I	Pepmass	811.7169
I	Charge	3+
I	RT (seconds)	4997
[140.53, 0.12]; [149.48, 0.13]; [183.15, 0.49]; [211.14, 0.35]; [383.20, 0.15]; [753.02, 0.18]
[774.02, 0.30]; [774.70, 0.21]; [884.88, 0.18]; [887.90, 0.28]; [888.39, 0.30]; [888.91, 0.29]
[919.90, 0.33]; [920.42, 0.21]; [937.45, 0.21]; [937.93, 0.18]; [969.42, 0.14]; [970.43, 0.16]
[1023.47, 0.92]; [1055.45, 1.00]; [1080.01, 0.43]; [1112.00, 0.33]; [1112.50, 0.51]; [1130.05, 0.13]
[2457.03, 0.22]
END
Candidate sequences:
1. LPIGDVATQYFADRDM(ox)FC(pam)AGR 30%
Measured neutral mass: 2432.129 Da
Annotated peaks: {"183.15": "a2", "211.14": "b2", "774.02": "y20+++", "887.90": "y15-CH4SO++", "919.90": "y15++", "969.42": "y16++", "970.43": "b17-NH3++", "1055.45": "y18++", "1112.00": "y19++", "1112.50": "y19++ iso1"}

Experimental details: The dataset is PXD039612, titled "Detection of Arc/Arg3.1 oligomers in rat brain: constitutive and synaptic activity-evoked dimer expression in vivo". Sample species: Rattus norvegicus. Protease: trypsin. The instrument in this experiment was Orbitrap Exploris 480; ions were fragmented by HCD.